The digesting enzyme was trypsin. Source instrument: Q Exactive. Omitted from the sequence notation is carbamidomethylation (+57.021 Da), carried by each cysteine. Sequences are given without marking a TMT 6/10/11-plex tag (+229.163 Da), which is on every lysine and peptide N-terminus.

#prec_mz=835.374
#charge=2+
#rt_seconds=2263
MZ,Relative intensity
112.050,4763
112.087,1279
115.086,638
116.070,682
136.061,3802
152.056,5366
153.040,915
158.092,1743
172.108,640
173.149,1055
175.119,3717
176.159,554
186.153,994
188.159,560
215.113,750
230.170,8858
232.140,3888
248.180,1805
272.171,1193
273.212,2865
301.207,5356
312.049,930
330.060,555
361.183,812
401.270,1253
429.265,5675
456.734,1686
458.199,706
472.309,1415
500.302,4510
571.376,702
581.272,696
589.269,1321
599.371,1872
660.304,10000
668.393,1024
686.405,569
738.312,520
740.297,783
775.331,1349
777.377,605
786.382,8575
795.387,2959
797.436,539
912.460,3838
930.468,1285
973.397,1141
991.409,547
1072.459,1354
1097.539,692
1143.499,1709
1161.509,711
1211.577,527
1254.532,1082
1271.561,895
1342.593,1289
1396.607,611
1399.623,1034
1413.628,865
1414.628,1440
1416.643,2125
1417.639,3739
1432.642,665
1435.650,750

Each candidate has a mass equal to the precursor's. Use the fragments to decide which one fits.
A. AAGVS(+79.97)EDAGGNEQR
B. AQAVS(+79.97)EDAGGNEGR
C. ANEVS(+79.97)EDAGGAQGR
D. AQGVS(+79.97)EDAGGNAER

B fits best. Ion types: b and y; matched: 4 for A, 10 for B, 3 for C and 3 for D.

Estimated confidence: 0.99
Explained peaks: 175.12 [y1], 232.14 [y2], 361.18 [y3], 589.27 [y6], 660.30 [y7], 775.33 [y8], 301.21 [b1], 429.27 [b2], 500.30 [b3], 599.37 [b4], 158.09 [y1-NH3], 215.11 [y2-NH3], 458.20 [y4-NH3], 973.40 [y10-H3PO4], 1072.46 [y11-H3PO4], 1143.50 [y12-H3PO4], 1271.56 [y13-H3PO4], 668.39 [b5-H3PO4], 797.44 [b6-H3PO4], 912.46 [b7-H3PO4], 1097.54 [b10-H3PO4], 1211.58 [b11-H3PO4], 273.21 [a1], 401.27 [a2], 472.31 [a3], 571.38 [a4], 786.38 [p-H3PO4++], 112.09 [immonium R-NH3], 230.17 [whole tag]